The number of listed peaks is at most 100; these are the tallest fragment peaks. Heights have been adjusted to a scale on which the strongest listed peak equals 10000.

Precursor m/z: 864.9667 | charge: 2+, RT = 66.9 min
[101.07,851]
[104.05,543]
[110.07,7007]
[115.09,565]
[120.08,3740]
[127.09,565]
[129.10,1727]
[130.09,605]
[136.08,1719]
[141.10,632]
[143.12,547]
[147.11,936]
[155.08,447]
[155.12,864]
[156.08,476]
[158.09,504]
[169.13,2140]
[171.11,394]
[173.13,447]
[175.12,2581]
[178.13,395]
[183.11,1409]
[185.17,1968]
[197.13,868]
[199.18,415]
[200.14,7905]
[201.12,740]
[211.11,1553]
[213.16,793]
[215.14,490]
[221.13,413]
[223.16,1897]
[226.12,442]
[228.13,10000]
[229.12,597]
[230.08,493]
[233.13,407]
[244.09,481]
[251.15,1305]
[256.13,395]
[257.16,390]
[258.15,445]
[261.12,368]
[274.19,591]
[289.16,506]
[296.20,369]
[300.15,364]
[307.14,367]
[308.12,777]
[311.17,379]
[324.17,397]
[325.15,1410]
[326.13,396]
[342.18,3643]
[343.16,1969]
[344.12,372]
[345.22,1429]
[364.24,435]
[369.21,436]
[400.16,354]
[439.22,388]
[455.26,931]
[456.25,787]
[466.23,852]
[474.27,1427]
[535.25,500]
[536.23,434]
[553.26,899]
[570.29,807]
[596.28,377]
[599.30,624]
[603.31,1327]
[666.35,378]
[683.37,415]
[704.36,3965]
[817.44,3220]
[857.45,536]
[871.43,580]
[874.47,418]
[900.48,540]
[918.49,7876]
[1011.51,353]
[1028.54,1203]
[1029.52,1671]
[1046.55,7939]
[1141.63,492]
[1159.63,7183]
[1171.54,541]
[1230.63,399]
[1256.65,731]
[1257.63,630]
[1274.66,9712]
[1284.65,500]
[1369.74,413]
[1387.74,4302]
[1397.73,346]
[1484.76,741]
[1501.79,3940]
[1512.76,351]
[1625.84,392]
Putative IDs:
  NLNLDLQTLTEEAVR - strong
Modifications: none
Chemical formula: C73H125N21O27
Explained intensity: 68%
Bond coverage: 13 of 14
Neutral mass: 1727.919 Da
Peaks accounted for: 228.13 b2 | 1274.66 y11 | 1046.55 y9 | 200.14 a2 | 918.49 y8 | 1159.63 y10 | 1387.74 y12 | 704.36 y6 | 1501.79 y13 | 342.18 b3 | 817.44 y7 | 175.12 y1 | 343.16 internal NLD | 1029.52 y9-NH3 | 211.11 b2-NH3 | 345.22 y3 | 474.27 y4 | 325.15 b3-NH3 | 603.31 y5 | 1028.54 y9-H2O | 455.26 b4 | 553.26 b5-NH3 | 197.13 internal TL-H2O | 101.07 immonium Q | 570.29 b5 | 456.25 internal LNLD | 1484.76 y13-NH3 | 201.12 internal LD-CO | 1256.65 y11-H2O | 1257.63 y11-NH3 | 229.12 internal LD | 274.19 y2 | 143.12 internal AV-CO | 900.48 y8-H2O | 158.09 y1-NH3 | 1141.63 y10-H2O | 215.14 internal TL | 683.37 b6 | 1369.74 y12-H2O | 324.17 b3-H2O | 171.11 internal AV | 257.16 y2-NH3 | 666.35 b6-NH3 | 300.15 internal EAV

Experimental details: Digestion: trypsin. Fragmented using HCD.